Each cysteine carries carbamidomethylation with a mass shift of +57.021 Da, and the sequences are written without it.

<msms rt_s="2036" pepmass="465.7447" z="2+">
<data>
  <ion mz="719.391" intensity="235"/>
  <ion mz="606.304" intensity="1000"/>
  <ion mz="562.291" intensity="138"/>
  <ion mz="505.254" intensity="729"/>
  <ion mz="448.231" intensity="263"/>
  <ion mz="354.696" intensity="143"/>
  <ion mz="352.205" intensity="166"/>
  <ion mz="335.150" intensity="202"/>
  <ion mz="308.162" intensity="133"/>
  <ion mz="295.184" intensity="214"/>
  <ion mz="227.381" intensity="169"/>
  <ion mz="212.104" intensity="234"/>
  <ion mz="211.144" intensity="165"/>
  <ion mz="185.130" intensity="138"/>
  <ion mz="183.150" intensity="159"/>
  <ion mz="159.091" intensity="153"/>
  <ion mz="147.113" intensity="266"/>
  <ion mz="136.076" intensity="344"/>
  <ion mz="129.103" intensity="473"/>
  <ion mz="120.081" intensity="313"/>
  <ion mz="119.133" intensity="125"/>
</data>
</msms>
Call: NPLTGLCR
Confidence in the match: near certain
Mods: only the fixed ones; Calculated monoisotopic mass: 929.4753 Da; Precursor error: -0.5 ppm; Share of listed intensity explained: 54%; From protein: Diacylglycerol lipase-beta (DAGLB, Q8NCG7)
Fragment assignments: int PL-CO (183.150) | int PL (211.144) | b2+ (212.104) | b3-NH3+ (308.162) | y2+ (335.150) | y3+ (448.231) | y4+ (505.254) | y5+ (606.304) | y6+ (719.391)

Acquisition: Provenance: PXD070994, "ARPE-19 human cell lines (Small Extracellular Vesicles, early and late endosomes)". Derived from Homo sapiens. Sample conditions: strain: ARPE-19; material: late endosomes; genotype: wild type. Proteins were subjected to digestion with trypsin. Instrument | Q Exactive HF.